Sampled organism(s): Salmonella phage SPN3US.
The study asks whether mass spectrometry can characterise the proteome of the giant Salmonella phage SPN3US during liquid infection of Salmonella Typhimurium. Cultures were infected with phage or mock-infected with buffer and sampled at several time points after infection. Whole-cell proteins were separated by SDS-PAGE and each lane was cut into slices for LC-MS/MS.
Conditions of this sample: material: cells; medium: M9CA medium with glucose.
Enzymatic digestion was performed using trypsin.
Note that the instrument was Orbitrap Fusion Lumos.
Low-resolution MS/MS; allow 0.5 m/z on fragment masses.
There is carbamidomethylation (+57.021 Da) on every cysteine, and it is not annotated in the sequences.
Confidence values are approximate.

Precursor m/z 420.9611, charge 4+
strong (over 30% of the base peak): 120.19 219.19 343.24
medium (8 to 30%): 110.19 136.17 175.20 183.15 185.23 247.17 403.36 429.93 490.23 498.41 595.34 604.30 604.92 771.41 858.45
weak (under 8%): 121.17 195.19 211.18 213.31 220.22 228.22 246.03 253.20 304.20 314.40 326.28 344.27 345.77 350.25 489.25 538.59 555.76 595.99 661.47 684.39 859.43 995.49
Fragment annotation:
* 175.20 = y1 +R
* 343.24 = y3 +PA
* 314.40 = y5²⁺ +HF
* 684.39 = y6 +G
* 771.41 = y7 +S
* 858.45 = y8 +S
* 429.93 = y8²⁺
* 995.49 = y9 +H
* 498.41 = y9²⁺
* 555.76 = y10²⁺ +D
* 604.30 = y11²⁺ +P
* 247.17 = b2 +FV
* 228.22 = y2-H2O
* 326.28 = y3-NH3
* 489.25 = y9-H2O²⁺
* 595.34 = y11-H2O²⁺
* 219.19 = a2
* 403.36 = b7-H2O²⁺ or y11³⁺
* 490.23 = y4 or b9-H2O²⁺
* 110.19 = immonium H
* 120.19 = immonium F
* 859.43 = y8 isotope
Assignment: FVLNPDHSSGHFPAR (near certain, 99%)
Formula: C76H109N23O21
Monoisotopic mass: 1679.8168 Da
Precursor mass error: -0.9 ppm